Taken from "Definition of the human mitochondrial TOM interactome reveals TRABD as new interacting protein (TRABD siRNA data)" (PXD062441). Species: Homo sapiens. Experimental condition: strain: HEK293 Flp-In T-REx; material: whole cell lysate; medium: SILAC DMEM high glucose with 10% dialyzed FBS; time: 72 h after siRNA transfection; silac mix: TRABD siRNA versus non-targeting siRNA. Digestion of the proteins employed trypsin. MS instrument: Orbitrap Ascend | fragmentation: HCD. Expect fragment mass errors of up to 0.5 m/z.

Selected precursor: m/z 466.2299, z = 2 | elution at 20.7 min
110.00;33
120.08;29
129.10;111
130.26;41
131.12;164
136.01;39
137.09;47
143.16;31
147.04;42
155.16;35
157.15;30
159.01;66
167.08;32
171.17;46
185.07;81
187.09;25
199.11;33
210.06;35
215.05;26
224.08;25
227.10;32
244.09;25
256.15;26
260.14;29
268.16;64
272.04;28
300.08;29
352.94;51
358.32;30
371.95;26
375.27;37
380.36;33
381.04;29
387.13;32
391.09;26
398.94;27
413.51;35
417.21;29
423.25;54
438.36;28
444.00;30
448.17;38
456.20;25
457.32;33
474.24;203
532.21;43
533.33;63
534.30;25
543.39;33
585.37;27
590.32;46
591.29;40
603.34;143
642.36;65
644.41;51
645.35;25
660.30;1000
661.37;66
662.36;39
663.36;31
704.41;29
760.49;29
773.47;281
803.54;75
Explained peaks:
660.30  y6
773.47  y7
474.24  y4
131.12  a2
603.34  y5
185.07  y1
159.01  b2
661.37  y6 13C
642.36  y6-H2O
268.16  y2-H2O
167.08  y1-H2O
417.21  y3
272.04  b3
456.20  y4-H2O
244.09  a3
Top hit: SAIGEGMTR[Label:13C(6)15N(4)] (confidence 99%)
Modified residues: a heavy SILAC label on R9; Elemental formula: C30[13C]6H64N8[15N]4O14S; Intensity explained: 56%